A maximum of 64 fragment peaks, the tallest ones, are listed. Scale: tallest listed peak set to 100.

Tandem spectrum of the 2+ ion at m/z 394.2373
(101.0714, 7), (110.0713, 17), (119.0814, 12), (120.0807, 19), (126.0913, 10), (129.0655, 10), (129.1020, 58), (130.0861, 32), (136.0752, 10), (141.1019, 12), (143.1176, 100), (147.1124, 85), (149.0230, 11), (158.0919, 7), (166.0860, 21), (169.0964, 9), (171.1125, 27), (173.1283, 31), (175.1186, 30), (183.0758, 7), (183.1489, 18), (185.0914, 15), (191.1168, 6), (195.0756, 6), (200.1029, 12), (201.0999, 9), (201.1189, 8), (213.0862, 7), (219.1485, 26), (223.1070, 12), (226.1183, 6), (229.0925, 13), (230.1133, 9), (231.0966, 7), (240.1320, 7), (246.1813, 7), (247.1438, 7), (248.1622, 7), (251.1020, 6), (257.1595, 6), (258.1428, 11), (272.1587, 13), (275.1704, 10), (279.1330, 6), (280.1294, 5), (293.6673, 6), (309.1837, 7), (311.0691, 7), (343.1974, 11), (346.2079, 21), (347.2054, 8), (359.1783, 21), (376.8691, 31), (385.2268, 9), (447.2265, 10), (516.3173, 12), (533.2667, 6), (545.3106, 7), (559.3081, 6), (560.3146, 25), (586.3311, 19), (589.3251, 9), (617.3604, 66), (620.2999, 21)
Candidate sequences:
1. KVDGIQK: 0.60
Precursor neutral mass: 786.460 Da
Ions assigned: 101.0714 immonium Q, 129.1020 y1-H2O, 130.0861 y1-NH3, 147.1124 y1, 257.1595 b5^2, 258.1428 y2-NH3, 275.1704 y2, 343.1974 b3, 385.2268 precursor-H2O^2

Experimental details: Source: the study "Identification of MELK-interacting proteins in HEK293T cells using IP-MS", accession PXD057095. The sample comes from Homo sapiens. The sample: strain: HEK293T; material: cell lysate; extract: anti-FLAG immunoprecipitate, 3×FLAG peptide eluate; time: 48 h after transfection. Proteolysis: trypsin. MS instrument: Q Exactive HF | fragmentation: HCD.